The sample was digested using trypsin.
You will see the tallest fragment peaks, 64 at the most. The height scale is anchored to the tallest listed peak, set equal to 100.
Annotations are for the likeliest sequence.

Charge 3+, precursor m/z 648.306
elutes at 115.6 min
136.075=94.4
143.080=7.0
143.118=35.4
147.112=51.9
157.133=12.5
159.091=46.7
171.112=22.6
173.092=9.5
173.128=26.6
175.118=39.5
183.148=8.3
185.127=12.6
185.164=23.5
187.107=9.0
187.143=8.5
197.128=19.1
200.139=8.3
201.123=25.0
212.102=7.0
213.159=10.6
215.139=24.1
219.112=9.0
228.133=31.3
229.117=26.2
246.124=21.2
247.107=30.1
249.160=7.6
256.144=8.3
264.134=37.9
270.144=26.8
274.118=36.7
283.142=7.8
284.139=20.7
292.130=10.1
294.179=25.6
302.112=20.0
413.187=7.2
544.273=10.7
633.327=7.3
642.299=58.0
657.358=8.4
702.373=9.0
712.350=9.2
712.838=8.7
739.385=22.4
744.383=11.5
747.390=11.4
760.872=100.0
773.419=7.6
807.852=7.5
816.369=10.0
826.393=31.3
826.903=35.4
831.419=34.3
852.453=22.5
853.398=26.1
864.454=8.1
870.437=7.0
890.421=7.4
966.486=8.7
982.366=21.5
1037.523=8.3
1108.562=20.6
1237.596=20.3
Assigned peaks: none made
Best candidate: no reliable match
Measured neutral mass: 1941.896 Da